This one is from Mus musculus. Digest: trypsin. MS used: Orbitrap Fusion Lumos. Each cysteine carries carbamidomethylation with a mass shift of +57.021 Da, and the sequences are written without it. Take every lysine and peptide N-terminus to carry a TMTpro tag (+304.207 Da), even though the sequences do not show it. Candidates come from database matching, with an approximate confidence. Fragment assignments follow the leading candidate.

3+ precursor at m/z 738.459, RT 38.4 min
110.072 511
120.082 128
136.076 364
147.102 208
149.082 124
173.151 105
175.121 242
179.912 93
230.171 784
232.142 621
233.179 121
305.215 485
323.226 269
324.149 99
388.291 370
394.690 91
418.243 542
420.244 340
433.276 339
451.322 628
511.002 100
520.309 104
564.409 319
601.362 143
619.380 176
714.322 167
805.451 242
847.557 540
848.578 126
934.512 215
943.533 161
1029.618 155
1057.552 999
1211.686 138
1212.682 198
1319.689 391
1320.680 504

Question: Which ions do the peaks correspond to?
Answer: y1 (451.322) | y5 (847.557) | tag ion (305.215) | b1 (433.276) | y2 (564.409) | b4 (805.451) | b5 (934.512) | b3 (619.380) | b3-H2O (601.362) | b2 (520.309)

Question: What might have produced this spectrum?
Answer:
1) QSVWEKPSVLK, probability 99%

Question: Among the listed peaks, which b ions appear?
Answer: b1, b2, b3, b4 and b5.

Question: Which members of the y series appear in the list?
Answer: y1, y2 and y5.

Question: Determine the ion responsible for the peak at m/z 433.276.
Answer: m/z 433.276 corresponds to b1, i.e. the first residue (Q), charge 1+.